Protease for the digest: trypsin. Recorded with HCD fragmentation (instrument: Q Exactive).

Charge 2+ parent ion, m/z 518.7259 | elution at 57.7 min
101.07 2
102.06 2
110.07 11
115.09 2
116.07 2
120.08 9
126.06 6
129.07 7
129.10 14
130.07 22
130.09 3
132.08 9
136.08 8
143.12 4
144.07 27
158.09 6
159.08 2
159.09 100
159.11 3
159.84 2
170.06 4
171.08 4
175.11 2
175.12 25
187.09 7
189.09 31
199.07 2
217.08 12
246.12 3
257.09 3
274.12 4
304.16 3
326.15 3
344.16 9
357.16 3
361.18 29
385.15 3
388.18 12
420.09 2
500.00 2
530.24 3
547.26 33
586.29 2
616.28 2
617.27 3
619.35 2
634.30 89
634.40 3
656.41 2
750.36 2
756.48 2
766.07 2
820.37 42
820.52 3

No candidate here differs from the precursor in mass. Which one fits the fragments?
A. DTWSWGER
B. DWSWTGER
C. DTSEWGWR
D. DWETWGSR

The peptide is DTWSWGER (A). Number of matched b and y ions: 7 for A, 3 for B, 3 for C and 1 for D.

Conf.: 99%
Annotation: {"175.12": "y1", "304.16": "y2", "361.18": "y3", "547.26": "y4", "634.30": "y5", "820.37": "y6", "217.08": "b2", "158.09": "y1-17", "344.16": "y3-17", "530.24": "y4-17", "616.28": "y5-18", "617.27": "y5-17", "199.07": "b2-18", "385.15": "b3-18", "189.09": "a2", "246.12": "WS-28 internal", "274.12": "WS internal", "102.06": "immonium E", "159.09": "immonium W"}